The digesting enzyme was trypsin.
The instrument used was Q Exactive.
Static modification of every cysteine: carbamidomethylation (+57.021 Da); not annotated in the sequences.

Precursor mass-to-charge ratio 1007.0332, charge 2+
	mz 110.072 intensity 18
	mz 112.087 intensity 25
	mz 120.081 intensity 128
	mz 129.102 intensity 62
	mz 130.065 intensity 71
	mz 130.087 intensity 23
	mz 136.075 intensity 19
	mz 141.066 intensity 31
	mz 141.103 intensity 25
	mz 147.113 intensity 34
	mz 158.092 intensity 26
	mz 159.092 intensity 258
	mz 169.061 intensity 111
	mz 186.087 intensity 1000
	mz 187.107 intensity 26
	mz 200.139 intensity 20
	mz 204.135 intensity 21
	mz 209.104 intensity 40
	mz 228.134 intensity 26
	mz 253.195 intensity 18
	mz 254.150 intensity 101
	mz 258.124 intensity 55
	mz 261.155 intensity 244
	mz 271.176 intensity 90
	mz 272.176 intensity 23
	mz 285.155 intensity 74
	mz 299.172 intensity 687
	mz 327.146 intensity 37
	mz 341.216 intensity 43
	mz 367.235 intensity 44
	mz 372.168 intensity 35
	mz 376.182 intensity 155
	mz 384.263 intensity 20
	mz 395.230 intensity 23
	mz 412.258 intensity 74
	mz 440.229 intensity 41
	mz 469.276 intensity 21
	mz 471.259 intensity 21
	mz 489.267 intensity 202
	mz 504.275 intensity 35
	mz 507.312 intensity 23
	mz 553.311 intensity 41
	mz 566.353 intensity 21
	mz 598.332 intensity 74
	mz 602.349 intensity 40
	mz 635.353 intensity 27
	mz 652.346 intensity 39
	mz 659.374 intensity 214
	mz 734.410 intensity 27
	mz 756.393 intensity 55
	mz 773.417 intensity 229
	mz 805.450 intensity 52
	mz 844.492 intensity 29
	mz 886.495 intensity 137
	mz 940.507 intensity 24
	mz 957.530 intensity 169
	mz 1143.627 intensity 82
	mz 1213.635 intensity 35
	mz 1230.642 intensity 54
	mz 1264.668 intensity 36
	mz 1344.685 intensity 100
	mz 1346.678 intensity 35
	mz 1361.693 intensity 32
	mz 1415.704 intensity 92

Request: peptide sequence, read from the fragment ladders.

The precursor has m/z 1007.0332 and charge 2+, which gives a neutral mass of 2012.052 Da.

y-ion ladder, read starting at the C-terminus, from H2O plus a proton (19.018):
y1 147.113: +128.095 = K
y2 204.135: +57.022 = G
y3 261.155: +57.020 = G
y4 376.182: +115.027 = D
y5 489.267: +113.085 = L/I
y6 602.349: +113.082 = L/I
y7 659.374: +57.025 = G
y8 773.417: +114.043 = N
y9 886.495: +113.078 = L/I
y10 957.530: +71.035 = A
y11 1143.627: +186.097 = W
y12 1230.642: +87.015 = S
y13 1344.685: +114.043 = N
y14 1415.704: +71.019 = A
From the final y ion to the whole peptide (MH+): 597.36 = an unresolved gap

The b series goes from the N-terminus, and its starting value is a proton (1.007):
b2 186.087: +185.080 = a gap that may be A + N, or G + Q (this step gives no order)
b3 299.172: +113.085 = L/I
b4 412.258: +113.086 = L/I
b5 598.332: +186.074 = W

Putting the steps together: [185.080]LLWANSWALNGLLDGGK. This is not a full sequence. Mass does not tell L from I, so L stands for either.

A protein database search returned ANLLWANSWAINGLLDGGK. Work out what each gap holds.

185.080 Da is AN, whose residues add up to 185.080.
The peptide's calculated mass is 2012.048 Da.

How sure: near certain
Peak assignments: 147.113: y1; 204.135: y2; 261.155: y3; 376.182: y4; 489.267: y5; 602.349: y6; 659.374: y7; 773.417: y8; 886.495: y9; 957.530: y10; 1143.627: y11; 1230.642: y12; 1344.685: y13; 1415.704: y14; 186.087: b2; 299.172: b3; 412.258: b4; 598.332: b5; 129.102: y1-H2O; 130.087: y1-NH3; 187.107: y2-NH3; 471.259: y5-H2O; 756.393: y8-NH3; 940.507: y10-NH3; 1213.635: y12-NH3; 169.061: b2-NH3; 395.230: b4-NH3; 652.346: b6-NH3; 158.092: a2; 271.176: a3; 200.139: internal-NL-CO; 228.134: internal-NL; 258.124: internal-WA; 285.155: internal-ING; 341.216: internal-NLL; 372.168: internal-WAN; 159.092: imm W